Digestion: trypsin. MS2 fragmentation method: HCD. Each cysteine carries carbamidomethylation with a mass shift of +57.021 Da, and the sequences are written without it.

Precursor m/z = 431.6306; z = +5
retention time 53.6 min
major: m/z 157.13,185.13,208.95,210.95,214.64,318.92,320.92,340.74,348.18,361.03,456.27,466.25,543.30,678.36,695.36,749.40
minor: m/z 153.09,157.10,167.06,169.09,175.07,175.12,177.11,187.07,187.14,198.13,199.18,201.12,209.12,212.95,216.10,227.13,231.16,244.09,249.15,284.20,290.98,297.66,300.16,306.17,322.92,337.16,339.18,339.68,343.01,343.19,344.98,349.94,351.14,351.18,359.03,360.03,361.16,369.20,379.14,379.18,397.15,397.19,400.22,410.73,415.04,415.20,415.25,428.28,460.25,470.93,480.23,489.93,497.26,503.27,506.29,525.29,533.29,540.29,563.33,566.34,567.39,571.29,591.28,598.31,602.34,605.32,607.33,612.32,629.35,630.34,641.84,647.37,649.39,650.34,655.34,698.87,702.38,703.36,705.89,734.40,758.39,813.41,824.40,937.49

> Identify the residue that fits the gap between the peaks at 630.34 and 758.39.
Observed 128.05, residue mass 128.06, matched to glutamine (Q).

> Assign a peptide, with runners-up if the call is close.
{"RWLSSQPSFKLEPTQGHR": "99%"}

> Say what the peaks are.
175.12,y1+
339.18,y6-H2O++
343.19,b2+
348.18,y6++
369.20,y3+
428.28,a3+
456.27,b3+
466.25,y12+++
480.23,y4-NH3+
497.26,y4+
525.29,b4-H2O+
533.29,y9++
543.30,b4+
598.31,y5+
602.34,a5+
612.32,b5-H2O+
630.34,b5+
641.84,y11-NH3++
650.34,y11++
695.36,y6+
698.87,y12++
702.38,PSFKLE internal
758.39,b6+
824.40,y7+
937.49,y8+

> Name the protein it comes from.
Cyclin-T1 (CCNT1, O60563), residues 333 to 350.

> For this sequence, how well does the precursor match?
The m/z calculates to 431.6299, so the error is +1.7 ppm.

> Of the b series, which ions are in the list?
b2, b3, b4, b5 and b6.

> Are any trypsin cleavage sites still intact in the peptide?
2; cleavage was missed after R1 and K10.